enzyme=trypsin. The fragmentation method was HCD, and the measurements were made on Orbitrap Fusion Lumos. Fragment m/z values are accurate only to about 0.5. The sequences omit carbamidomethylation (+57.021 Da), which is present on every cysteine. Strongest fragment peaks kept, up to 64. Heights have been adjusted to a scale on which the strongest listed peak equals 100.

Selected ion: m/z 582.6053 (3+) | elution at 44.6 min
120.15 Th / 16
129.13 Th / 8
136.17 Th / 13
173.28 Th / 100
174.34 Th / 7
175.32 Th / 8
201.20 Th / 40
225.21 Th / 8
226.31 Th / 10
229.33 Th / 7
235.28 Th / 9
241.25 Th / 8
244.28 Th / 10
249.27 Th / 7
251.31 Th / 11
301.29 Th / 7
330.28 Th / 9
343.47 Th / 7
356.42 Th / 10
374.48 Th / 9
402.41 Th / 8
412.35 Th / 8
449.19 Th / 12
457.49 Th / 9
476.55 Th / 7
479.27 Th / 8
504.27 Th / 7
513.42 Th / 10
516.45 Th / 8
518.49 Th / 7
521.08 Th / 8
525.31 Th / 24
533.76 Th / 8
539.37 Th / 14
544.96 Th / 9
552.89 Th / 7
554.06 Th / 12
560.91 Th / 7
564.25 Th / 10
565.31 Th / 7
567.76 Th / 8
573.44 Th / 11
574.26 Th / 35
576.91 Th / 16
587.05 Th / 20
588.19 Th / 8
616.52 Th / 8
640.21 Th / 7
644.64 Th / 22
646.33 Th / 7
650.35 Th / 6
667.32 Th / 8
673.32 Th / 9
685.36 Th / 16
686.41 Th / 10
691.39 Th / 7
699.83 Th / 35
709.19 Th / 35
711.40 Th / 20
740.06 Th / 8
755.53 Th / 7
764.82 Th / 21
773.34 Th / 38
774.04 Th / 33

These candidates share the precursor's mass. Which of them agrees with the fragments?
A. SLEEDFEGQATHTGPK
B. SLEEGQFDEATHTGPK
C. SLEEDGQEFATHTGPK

Answer: A

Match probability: 99%
Fragment ions:
m/z 173.28: a(2)
m/z 201.20: b(2)
m/z 773.34: y(14) 2+
m/z 574.26: b(5)
m/z 709.19: y(13) 2+
m/z 644.64: y(12) 2+
m/z 711.40: y(7)
m/z 587.05: y(11) 2+
m/z 120.15: immonium F
m/z 576.91: parent-H2O 3+
m/z 539.37: y(5)
m/z 554.06: b(10) 2+ or y(15) 3+
m/z 513.42: y(10) 2+
m/z 356.42: y(7) 2+
m/z 244.28: y(2)
m/z 544.96: b(10)-H2O 2+
m/z 330.28: b(3)
m/z 129.13: y(1)-H2O
m/z 402.41: y(4)
m/z 518.49: b(9) 2+
m/z 301.29: y(3)